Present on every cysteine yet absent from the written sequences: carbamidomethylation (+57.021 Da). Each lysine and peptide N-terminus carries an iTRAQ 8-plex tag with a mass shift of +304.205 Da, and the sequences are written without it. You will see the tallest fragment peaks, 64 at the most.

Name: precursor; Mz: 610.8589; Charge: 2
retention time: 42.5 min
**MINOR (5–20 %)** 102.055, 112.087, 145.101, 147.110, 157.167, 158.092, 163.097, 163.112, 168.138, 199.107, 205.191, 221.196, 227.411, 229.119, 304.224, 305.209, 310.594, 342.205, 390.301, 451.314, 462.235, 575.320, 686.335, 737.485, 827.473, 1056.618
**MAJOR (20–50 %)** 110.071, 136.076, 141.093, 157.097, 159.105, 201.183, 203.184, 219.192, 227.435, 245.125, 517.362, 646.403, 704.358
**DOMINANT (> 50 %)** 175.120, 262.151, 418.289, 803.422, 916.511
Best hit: LVEIAESR
Match probability: 80%
Close rivals: LVEGLTER - 20%
Measured neutral mass: 1219.703 Da
Assignments for the leading candidate: 418.289 is b1 | 175.120 is y1 | 262.151 is y2 | 803.422 is y7 | 704.358 is y6 | 646.403 is b3 | 517.362 is b2 | 245.125 is y2-NH3 | 575.320 is y5 | 102.055 is imm E | 158.092 is y1-NH3 | 462.235 is y4 | 342.205 is internal-VEI | 686.335 is y6-H2O | 112.087 is imm R-NH3 | 390.301 is a1

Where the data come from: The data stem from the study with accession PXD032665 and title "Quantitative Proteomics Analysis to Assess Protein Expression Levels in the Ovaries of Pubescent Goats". Source species: Capra hircus. Sample details: strain: Anhui white goat; material: ovary; itraq mix: prepubertal and pubertal ovaries. The proteins underwent trypsin digestion. Acquisition instrument: Q Exactive HF.